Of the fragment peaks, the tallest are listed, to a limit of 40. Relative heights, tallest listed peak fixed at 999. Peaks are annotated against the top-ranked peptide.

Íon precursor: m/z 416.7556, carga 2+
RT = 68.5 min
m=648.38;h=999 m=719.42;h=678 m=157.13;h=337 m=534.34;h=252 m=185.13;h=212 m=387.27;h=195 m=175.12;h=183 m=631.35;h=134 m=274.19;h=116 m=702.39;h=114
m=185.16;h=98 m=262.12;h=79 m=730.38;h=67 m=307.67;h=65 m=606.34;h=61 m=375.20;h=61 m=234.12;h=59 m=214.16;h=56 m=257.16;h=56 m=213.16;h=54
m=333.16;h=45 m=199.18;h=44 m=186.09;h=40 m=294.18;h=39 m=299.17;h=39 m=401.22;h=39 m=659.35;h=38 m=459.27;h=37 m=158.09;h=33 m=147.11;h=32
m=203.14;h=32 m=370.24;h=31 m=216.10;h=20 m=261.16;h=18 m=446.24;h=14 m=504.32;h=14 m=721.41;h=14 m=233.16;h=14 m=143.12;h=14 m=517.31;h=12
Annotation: 175.12 [y1 +R], 274.19 [y2 +V], 387.27 [y3 +L], 534.34 [y4 +F], 648.38 [y5 +N], 719.42 [y6 +A], 185.13 [b2 +LA], 299.17 [b3 +N], 446.24 [b4 +F], 158.09 [y1-NH3], 257.16 [y2-NH3], 370.24 [y3-NH3], 517.31 [y4-NH3], 631.35 [y5-NH3], 702.39 [y6-NH3], 157.13 [a2], 185.16 [internal LV-CO], 186.09 [internal AN], 213.16 [internal LV], 233.16 [internal FL-CO], 234.12 [internal NF-CO], 261.16 [internal FL], 262.12 [internal NF], 333.16 [internal ANF], 375.20 [internal NFL]
ID: LANFLVR
Probability correct: 0.99
Modified residues: none | Molecular formula: C39H65N11O9 | Monoisotopic mass: 831.4967 Da | Matched intensity: 87% | From protein: Islet amyloid polypeptide (Iapp, P12969) | Organism: Rattus norvegicus | Measured neutral mass: 831.497 Da

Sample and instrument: Source organism: Rattus norvegicus. Conditions of this sample: material: beta cell line (insulinoma cells); extract: anti-FLAG co-immunoprecipitate, on-bead tryptic digest. The enzyme used for digestion was trypsin. Instrument: Q Exactive, HCD.